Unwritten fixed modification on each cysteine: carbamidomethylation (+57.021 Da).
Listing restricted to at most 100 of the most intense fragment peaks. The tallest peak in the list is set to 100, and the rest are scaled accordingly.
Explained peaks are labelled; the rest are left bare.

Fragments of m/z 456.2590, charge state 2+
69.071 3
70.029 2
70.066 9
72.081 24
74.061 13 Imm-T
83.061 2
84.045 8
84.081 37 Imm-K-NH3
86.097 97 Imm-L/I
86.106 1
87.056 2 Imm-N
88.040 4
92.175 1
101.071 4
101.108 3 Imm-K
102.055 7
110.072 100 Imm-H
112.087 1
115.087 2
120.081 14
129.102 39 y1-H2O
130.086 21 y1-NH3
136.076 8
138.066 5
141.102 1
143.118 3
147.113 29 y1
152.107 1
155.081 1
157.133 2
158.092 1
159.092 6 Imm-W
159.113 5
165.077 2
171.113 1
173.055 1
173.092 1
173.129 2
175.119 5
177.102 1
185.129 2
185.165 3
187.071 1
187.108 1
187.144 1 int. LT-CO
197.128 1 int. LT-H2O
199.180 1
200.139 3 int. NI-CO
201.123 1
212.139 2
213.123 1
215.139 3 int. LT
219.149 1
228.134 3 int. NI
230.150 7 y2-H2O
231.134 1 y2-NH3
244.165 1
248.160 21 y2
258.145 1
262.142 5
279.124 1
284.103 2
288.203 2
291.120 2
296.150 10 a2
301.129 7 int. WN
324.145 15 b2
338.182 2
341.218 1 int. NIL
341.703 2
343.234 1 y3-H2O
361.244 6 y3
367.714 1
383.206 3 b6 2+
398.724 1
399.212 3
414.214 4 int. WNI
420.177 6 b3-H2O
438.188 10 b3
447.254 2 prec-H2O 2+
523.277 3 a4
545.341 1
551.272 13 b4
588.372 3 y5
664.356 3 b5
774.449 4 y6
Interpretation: HWNILTK, 0.99
Mods: none
Chemical formula: C43H66N12O10
Precursor error: +1.1 ppm
Explained intensity: 75%
Backbone bonds with an ion: 6 of 6
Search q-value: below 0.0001
Measured neutral mass: 910.503 Da

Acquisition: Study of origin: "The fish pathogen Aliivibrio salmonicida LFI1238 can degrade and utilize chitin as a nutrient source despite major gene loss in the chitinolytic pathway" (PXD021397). Derived from Aliivibrio salmonicida LFI1238. Recorded for this sample: strain: LFI1238; medium: minimal medium with 1% beta-chitin as sole carbon source; time: mid-exponential phase. Enzyme used for proteolysis: trypsin. Fragmentation was carried out by HCD, with Q Exactive as the instrument.